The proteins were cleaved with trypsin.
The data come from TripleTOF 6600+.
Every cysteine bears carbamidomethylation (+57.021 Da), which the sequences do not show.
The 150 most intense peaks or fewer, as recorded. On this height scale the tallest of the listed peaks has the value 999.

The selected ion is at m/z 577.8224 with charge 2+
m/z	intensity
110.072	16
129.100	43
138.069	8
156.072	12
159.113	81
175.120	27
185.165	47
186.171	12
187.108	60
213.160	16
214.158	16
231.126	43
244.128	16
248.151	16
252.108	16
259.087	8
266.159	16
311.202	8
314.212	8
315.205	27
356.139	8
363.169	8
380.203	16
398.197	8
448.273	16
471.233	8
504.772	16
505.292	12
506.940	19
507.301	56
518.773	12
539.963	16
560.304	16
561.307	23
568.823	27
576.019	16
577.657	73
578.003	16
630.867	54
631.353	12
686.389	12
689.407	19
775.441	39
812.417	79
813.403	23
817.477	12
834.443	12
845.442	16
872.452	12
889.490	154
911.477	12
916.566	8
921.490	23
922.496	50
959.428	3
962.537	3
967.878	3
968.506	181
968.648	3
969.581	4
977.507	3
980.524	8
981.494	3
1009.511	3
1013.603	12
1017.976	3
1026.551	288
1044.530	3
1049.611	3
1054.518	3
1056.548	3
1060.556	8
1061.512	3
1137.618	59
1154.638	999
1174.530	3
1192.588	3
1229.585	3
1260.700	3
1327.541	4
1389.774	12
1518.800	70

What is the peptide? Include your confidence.
KHNTLSLWR
Probability correct: 95%
Also possible: none

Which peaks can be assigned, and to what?
| m/z | ion |
|---|---|
| 1154.64 | prec |
| 1026.55 | y8 |
| 889.49 | y7 |
| 775.44 | y6 |
| 568.82 | prec-H2O++ |
| 175.12 | y1 |
| 561.31 | y4 |
| 266.16 | b2 |
| 504.77 | y8-H2O++ |
| 110.07 | Imm-H |
| 248.15 | b2-H2O |
| 380.20 | b3 |
| 872.45 | y7-NH3 |
| 980.52 | b8 |
| 1009.51 | y8-NH3 |
Probably co-isolated: SVGVSNYSITK, charge 2, m/z 577.81; its peaks: b2 187.11, b3 244.13, y4 448.27, y7 812.42, y8 911.48, y9 968.51